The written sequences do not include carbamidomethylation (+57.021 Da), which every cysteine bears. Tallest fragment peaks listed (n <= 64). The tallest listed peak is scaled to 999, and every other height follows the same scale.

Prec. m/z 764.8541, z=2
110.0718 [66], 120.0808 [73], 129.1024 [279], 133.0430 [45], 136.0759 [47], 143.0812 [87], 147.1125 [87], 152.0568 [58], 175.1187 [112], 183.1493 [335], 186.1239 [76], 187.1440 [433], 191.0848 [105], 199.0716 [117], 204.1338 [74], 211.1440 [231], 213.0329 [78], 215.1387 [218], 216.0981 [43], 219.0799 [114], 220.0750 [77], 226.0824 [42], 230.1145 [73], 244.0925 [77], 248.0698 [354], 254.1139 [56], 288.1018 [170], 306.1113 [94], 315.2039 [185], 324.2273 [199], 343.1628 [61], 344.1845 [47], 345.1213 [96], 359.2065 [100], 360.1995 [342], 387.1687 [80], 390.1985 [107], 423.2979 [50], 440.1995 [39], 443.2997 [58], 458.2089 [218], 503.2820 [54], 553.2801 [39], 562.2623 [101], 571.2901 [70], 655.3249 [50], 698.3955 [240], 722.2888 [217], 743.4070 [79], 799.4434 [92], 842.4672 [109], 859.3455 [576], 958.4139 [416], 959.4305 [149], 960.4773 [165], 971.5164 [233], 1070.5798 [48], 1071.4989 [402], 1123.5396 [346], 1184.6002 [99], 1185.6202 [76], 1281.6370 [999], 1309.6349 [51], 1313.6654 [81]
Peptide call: SCPIIVHCSDGAGR (confident, 99%)
Precursor error: +0.9 ppm | Bond coverage: 9 of 13 | Neutral mass: 1527.694 Da
Assignments:
m/z 175.12: y1
m/z 360.20: y4
m/z 562.26: y6
m/z 722.29: y7
m/z 859.35: y8
m/z 958.41: y9
m/z 1071.50: y10
m/z 1281.64: y12
m/z 248.07: b2
m/z 345.12: b3
m/z 458.21: b4
m/z 571.29: b5
m/z 440.20: b4-H2O
m/z 553.28: b5-H2O
m/z 220.08: a2
m/z 183.15: PI-CO internal
m/z 211.14: PI internal
m/z 244.09: DGA internal
m/z 324.23: PII internal
m/z 423.30: PIIV internal
m/z 110.07: imm. H
m/z 133.04: imm. C(cam)

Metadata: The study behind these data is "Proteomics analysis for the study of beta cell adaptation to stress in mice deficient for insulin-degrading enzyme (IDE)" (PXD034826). The sample was sourced from Mus musculus. Islets (~100 per mouse) lysed in RIPA, ethanol-precipitated, reduced/alkylated (TCEP/CAA), trypsin digested; nanoLC on 50 cm C18 column, 180 min gradient, Q Exactive Plus, top-10 data-dependent HCD, triplicate injections. Sample details: strain: NOD; material: pancreatic islets. The digestion used trypsin. The software merged each recognised isotope cluster into one peak at charge 1.